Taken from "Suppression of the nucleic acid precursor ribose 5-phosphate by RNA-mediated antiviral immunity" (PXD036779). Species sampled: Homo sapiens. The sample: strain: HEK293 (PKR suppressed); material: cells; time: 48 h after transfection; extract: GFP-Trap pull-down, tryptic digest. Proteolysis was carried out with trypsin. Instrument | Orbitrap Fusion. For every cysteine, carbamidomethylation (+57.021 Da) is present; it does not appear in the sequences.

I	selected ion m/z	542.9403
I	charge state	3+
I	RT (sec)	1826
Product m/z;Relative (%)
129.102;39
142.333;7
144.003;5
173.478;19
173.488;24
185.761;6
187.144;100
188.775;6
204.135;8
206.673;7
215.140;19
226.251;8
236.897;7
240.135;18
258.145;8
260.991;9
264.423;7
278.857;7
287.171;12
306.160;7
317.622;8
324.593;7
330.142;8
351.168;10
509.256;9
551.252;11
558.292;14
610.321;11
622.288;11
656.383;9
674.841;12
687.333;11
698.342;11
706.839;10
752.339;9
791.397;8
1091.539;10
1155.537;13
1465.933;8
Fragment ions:
187.144	a2
129.102	y1-H2O
215.140	b2
558.292	y6-CH4SO
1155.537	y10
287.171	y3-CH4SO
674.841	y12-CH4SO 2+
551.252	y5
687.333	y7-CH4SO
622.288	y6
1091.539	y10-CH4SO
351.168	y3
706.839	y12 2+
509.256	y13 3+
204.135	y2
Sequence: TIEKFEKEAAEM[Oxidation]GK (prob. 0.90)
PTMs: oxidation on M12; Calculated mass: 1625.7971 Da; Share of listed intensity explained: 56%; Cleavages seen: 7 of 13; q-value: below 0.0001; Order not fixed by the main ion series: E3-K4, F5-E8, A10-E11, G13-K14